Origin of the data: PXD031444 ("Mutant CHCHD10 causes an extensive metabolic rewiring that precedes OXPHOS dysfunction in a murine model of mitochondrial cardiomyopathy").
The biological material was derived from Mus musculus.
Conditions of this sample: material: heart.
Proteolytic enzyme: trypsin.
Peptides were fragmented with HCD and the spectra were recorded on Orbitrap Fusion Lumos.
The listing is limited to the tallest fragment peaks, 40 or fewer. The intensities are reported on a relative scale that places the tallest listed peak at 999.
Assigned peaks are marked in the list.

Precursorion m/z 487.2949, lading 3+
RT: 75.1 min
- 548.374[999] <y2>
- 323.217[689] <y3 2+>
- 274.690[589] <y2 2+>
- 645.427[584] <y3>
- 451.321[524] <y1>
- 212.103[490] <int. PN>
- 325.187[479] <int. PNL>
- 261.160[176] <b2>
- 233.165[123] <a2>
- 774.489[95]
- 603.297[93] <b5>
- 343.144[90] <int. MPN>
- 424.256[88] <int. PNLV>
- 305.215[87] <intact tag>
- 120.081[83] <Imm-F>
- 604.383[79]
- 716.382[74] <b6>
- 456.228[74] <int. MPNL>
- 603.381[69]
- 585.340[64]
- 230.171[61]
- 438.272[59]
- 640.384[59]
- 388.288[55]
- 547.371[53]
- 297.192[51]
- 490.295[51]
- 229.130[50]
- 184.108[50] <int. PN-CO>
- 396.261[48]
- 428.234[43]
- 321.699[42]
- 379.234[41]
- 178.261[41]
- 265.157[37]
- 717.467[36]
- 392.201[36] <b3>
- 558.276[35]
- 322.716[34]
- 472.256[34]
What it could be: {"LFMPNLVPPK[TMTpro]": "99%"}
Modifications: a TMTpro tag on K10
Molecular formula: C64[13C]7H115N13[15N]2O15S
Bond coverage: 7 of 9
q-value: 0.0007
From protein: Troponin T, cardiac muscle (Tnnt2, P50752)
Protein positions: 82-91
Species: Mus musculus
Precursor neutral mass: 1458.863 Da
Order taken from the database: L1-F2, P4-N5